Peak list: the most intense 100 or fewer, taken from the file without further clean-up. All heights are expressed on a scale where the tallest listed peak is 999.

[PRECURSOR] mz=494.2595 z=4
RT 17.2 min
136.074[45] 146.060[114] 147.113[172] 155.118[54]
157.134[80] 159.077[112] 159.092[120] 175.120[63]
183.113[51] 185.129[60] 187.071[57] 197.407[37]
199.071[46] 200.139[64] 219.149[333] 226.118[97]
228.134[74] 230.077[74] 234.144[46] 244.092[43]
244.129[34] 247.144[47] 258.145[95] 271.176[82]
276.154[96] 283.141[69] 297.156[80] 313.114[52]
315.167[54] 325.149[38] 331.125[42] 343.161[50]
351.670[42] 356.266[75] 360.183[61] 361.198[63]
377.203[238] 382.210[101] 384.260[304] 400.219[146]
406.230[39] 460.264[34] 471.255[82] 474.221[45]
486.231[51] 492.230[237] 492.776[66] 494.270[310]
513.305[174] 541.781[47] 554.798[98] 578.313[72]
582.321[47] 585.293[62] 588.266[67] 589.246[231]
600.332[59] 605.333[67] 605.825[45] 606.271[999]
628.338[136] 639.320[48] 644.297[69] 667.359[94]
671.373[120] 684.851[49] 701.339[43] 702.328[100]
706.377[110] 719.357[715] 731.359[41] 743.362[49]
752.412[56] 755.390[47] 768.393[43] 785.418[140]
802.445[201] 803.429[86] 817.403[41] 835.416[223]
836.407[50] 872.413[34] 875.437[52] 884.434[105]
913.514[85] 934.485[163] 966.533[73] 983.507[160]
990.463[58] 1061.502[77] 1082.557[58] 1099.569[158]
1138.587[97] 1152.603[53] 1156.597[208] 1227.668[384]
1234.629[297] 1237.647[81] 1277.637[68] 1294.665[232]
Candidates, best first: {"KAAIESANKADGVLNDTEK": "99%"}
Theoretical neutral mass: 1973.0065 Da; Mass error: +1.2 ppm; Explained intensity: 55%; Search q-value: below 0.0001; Taxon: Sordaria macrospora; Precursor neutral mass: 1973.009 Da; Residues whose order the peaks leave open: K1-A2
Explained peaks:
ion	m/z
y1	147.113
y2	276.154
y3	377.203
y4	492.230
y5	606.271
y6	719.357
y6++	360.183
y8	875.437
y9	990.463
y10	1061.502
y14++	731.359
b2	200.139
b3	271.176
b4	384.260
b5	513.305
b6	600.332
b7	671.373
b8	785.418
b9	913.514
b11	1099.569
b12	1156.597
b13++	628.338
y2-H2O	258.145
y4-H2O	474.221
y5-H2O	588.266
y5-NH3	589.246
y6-H2O	701.339
y6-NH3	702.328
y6-NH3++	351.670
b2-NH3	183.113
b6-H2O	582.321
b8-NH3	768.393
b10-H2O	966.533
b11-NH3	1082.557
b11-NH3++	541.781
b12-H2O	1138.587
b13-H2O	1237.647
a4	356.266
int. AI-CO	157.134
int. SA	159.077
int. AI	185.129
int. AD	187.071
int. LN	228.134
int. ND	230.077
int. ADG	244.092
int. NDT-H2O	313.114
int. KAD	315.167
int. NDT	331.125
int. LND	343.161

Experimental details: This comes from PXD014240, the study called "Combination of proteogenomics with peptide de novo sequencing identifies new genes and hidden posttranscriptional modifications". Source species: Sordaria macrospora. Digestion: trypsin.